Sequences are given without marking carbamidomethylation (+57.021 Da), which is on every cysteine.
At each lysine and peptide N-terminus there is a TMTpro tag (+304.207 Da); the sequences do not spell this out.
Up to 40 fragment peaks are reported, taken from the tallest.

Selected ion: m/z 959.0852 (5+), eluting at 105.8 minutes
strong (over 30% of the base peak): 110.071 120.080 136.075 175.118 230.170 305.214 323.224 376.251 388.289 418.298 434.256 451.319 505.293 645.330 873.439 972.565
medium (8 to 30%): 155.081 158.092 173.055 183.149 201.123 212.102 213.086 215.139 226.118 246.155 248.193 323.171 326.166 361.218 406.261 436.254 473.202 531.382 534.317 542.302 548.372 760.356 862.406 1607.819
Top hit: EAPPPLQPPQPPSPTEDEKMPPYDEETQAIIDAAQEAR
Confidence: 0.60
Lower-ranked matches: another sequence or form (prob. 0.40)
Fragment matches:
136.08	imm Y
158.09	y1-NH3
175.12	y1
246.16	y2
305.21	cleaved tag
323.17	y6 2+
406.26	a1
434.26	b1
436.25	int(PPLQ)
473.20	int(PPYD)
505.29	b2
645.33	y6
760.36	y7
873.44	y8

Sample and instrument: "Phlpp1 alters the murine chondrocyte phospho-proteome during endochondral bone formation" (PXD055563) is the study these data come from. Sample: Mus musculus. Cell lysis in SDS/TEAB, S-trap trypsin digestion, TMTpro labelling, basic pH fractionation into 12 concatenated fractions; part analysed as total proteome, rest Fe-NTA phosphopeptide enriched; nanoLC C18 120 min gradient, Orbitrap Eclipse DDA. Conditions of this sample: material: chondrocytes; extract: total protein (unenriched); fraction: 02. Proteins were cut into peptides with trypsin.